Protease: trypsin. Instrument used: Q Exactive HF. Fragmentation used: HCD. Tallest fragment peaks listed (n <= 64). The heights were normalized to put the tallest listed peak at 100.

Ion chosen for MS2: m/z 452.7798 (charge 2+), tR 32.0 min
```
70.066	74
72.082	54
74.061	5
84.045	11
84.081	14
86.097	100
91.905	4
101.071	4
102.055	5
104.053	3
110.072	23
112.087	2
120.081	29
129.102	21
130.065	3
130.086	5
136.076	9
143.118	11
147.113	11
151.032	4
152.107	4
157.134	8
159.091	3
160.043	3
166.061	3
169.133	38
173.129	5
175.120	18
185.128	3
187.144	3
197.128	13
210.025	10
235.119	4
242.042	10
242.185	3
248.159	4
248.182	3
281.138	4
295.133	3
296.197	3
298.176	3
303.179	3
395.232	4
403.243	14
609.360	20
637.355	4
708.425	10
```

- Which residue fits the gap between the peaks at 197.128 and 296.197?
  The residue mass of valine (V) is 99.068, which matches the gap of 99.069.

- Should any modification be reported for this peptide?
  No, nothing to report.

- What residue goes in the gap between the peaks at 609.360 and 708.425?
  Taking the difference yields 99.065, in agreement with valine (V), residue mass 99.068.

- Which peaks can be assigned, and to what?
  147.11 (y1), 248.16 (y2), 395.23 (y3), 609.36 (y5), 708.43 (y6), 403.24 (y7 2+), 197.13 (b2), 296.20 (b3), 129.10 (y1-H2O), 130.09 (y1-NH3), 169.13 (a2), 298.18 (int. PVT), 70.07 (imm. P), 72.08 (imm. V), 74.06 (imm. T), 84.08 (imm. K-NH3), 86.10 (imm. L/I), 120.08 (imm. F)

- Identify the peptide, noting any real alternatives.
  VPVTLFTK
Confidence: 99%

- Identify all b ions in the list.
  b2 and b3.

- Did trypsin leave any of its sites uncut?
  Zero missed sites.